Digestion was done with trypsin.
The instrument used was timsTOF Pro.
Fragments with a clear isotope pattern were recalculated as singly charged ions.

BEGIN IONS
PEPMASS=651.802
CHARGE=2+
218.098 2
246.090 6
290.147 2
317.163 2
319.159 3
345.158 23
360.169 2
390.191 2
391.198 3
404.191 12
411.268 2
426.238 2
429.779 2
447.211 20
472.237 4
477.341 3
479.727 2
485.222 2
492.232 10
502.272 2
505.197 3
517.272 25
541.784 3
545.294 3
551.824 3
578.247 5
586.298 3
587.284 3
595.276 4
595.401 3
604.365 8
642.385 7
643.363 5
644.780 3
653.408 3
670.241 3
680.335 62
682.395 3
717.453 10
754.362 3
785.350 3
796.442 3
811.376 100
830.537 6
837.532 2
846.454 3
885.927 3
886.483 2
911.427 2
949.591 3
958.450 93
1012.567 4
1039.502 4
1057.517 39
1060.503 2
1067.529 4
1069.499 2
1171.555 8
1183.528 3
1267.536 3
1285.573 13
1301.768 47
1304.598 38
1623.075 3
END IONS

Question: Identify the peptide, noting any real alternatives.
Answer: MNVFMYLNDR
Estimated confidence: 99%

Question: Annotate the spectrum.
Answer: a2 (218.098) | b2 (246.090) | y2 (290.147) | a3 (317.163) | b3 (345.158) | internal-YLN (391.198) | y3 (404.191) | y7^2+ (479.727) | b4 (492.232) | y4 (517.272) | y5 (680.335) | y6 (811.376) | y7 (958.450) | y8-18 (1039.502) | y8 (1057.517) | y9 (1171.555)

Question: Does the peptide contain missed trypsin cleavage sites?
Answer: No site was missed.

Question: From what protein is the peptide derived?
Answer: Uromodulin (Umod, Q91X17), residues 356 to 365.